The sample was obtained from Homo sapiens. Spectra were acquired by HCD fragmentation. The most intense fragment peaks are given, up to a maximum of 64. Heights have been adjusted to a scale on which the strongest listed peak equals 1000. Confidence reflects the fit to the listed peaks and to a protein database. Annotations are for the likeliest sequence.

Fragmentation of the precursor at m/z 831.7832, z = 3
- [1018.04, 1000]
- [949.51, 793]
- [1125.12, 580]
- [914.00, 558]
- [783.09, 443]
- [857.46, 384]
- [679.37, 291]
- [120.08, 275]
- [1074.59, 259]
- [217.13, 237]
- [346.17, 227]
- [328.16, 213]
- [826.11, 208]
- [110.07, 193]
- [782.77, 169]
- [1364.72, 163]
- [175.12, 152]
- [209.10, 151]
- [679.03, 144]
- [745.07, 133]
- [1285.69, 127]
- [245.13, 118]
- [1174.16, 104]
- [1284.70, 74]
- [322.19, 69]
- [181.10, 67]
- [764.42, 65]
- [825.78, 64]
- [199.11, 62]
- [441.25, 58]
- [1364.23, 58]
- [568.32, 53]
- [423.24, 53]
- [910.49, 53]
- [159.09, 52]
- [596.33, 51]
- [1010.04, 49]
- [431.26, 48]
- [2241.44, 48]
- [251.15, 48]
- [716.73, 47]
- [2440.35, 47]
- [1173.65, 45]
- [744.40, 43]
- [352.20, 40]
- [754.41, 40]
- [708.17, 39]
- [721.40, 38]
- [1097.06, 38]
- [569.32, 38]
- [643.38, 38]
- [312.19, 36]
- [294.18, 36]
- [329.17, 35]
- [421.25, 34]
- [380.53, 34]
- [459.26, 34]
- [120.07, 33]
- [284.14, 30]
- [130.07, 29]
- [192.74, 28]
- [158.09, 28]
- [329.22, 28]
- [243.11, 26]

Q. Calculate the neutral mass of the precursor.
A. Multiplying (m/z − 1.00728) by 3 gives a neutral mass of 2492.328 Da.

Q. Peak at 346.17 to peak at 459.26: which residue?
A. The observed gap, 113.09, agrees with the residue mass of leucine or isoleucine (L/I), 113.08.

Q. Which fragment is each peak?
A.
175.12  y1
1284.70  y11
764.42  y13(2+)
857.46  y14(2+)
914.00  y15(2+)
949.51  y16(2+)
1018.04  y17(2+)
1074.59  y18(2+)
716.73  y18(3+)
1125.12  y19(2+)
1173.65  y20(2+)
782.77  y20(3+)
245.13  b2
346.17  b3
459.26  b4
158.09  y1-17
328.16  b3-18
441.25  b4-18
217.13  a2
431.26  a4
825.78  p-18(3+)
826.11  p-17(3+)
181.10  internal PT-18
199.11  internal PT
209.10  internal HA
243.11  internal QN
251.15  internal IH
294.18  internal PTI-18
312.19  internal PTI
322.19  internal IHA
352.20  internal TIH
110.07  imm H
120.08  imm F
159.09  imm W
1174.16  y20(2+) isotope

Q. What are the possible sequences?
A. FPTIHAIWSRPESTQVQNILR (prob. 99%)